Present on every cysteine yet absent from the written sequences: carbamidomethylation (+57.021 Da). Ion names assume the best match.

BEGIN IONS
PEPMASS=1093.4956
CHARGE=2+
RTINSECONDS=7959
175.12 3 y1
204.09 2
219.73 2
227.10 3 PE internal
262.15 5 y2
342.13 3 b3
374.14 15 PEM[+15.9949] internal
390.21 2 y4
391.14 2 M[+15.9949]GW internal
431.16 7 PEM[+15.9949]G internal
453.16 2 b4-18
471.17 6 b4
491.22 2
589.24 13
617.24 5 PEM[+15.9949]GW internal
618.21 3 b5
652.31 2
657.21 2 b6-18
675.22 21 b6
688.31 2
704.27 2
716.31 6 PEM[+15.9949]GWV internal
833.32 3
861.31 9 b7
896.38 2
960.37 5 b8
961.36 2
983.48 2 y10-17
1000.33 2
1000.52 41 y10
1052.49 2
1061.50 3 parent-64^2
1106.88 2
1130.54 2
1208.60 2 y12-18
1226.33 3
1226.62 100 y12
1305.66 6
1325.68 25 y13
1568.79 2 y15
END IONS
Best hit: [+42.0106]-SDPEM[+15.9949]GWVPEPPAMTLGASR
Posterior probability: 99%
Molecular formula: C94H144N24O32S2
Share of listed intensity explained: 85%
Bonds covered: 10 of 19
Protein match: Copine-6 (Cpne6, Q9Z140)
Location: 2-21
Protein's organism: Mus musculus
Measured neutral mass: 2184.977 Da
Order not fixed by the main ion series: S1-P3, P9-E10, P11-L16, G17-A18

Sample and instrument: Biological source: Mus musculus. Sample details: material: whole brain; genotype: wild type (Grb2 fl/fl control). The proteins underwent trypsin digestion. Mass spectrometer Q Exactive Plus, fragmentation HCD.